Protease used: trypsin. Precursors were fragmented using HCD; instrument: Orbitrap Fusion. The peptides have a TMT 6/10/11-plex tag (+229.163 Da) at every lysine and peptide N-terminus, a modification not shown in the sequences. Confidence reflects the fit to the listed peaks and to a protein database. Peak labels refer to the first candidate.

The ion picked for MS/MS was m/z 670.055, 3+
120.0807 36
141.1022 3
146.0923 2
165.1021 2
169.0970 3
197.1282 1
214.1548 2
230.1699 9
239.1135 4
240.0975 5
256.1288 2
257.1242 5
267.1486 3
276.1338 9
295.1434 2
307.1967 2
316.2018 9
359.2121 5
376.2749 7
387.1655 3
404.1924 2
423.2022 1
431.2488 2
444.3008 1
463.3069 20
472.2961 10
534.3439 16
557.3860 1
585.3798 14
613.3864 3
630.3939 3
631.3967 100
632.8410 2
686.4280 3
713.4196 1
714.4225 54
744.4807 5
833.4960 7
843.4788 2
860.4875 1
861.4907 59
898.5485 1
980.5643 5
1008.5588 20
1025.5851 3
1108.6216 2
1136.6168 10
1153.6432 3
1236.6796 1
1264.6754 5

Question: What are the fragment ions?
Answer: y(1) +K = 376.2749; y(2) +S = 463.3069; y(3) +A = 534.3439; y(4) +P = 631.3967; y(4)^2 = 316.2018; y(5) +I = 744.4807; b(1) +E = 359.2121; b(2) +L = 472.2961; b(3) +L = 585.3798; b(4) +E = 714.4225; b(5) +F = 861.4907; b(6) +F = 1008.5588; b(7) +Q = 1136.6168; b(8) +Q = 1264.6754; y(4)-H2O = 613.3864; y(4)-H2O^2 = 307.1967; b(5)-H2O = 843.4788; a(2) = 444.3008; a(3) = 557.3860; a(4) = 686.4280; a(5) = 833.4960; a(6) = 980.5643; a(7) = 1108.6216; a(8) = 1236.6796; PA-CO internal = 141.1022; PA internal = 169.0970; PAS internal = 256.1288; QQ internal = 257.1242; FF-CO internal = 267.1486; FQ internal = 276.1338; FF internal = 295.1434; FQQ internal = 404.1924; FFQ internal = 423.2022; imm(F) = 120.0807; whole tag = 230.1699

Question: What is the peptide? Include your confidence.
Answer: ELLEFFQQIPASK [secure]

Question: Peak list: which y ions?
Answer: y1, y2, y3, y4 and y5.

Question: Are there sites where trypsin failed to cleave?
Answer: Zero missed sites.

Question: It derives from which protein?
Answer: carboxylesterase (gas, Q8IGQ2), residues 279 to 291.

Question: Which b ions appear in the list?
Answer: b1, b2, b3, b4, b5, b6, b7 and b8.